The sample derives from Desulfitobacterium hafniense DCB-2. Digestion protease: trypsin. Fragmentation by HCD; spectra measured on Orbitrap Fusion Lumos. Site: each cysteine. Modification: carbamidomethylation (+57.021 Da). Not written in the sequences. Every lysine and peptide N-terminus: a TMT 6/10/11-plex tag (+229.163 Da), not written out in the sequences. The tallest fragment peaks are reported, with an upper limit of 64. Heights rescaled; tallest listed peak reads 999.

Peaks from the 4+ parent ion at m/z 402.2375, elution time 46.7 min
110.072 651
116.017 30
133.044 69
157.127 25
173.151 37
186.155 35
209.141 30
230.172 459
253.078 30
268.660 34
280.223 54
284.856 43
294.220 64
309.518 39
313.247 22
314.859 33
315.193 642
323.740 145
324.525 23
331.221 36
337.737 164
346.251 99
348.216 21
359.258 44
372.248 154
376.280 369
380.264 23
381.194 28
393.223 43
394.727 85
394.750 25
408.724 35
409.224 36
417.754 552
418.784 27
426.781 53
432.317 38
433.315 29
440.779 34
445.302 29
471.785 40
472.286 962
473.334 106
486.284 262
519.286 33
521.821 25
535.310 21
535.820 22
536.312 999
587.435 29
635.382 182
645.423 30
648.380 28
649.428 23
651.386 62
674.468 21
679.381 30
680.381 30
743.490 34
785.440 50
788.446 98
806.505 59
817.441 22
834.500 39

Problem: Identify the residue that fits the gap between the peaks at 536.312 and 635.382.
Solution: The observed gap, 99.070, agrees with the residue mass of valine (V), 99.068.

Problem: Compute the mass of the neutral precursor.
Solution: Neutral mass: 1604.921 Da; formula: (m/z − 1.00728) × 4.

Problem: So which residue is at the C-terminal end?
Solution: Lysine, K.

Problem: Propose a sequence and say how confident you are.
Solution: KSCHVCK
ID confidence: firm, 99%
Competing matches: none found

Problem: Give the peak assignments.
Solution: 376.280 y1; 536.312 y2; 268.660 y2^2; 635.382 y3; 587.435 b1; 294.220 b1^2; 674.468 b2; 337.737 b2^2; 834.500 b3; 417.754 b3^2; 486.284 b4^2; 324.525 b4^3; 535.820 b5^2; 519.286 y2-17; 806.505 a3; 110.072 Imm-H; 133.044 Imm-C(cam); 230.172 tag ion

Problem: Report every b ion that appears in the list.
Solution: b1, b2, b3, b4 and b5.

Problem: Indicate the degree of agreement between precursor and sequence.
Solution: The expected m/z is 402.2348, making the error +6.8 ppm.

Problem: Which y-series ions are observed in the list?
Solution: y1, y2 and y3.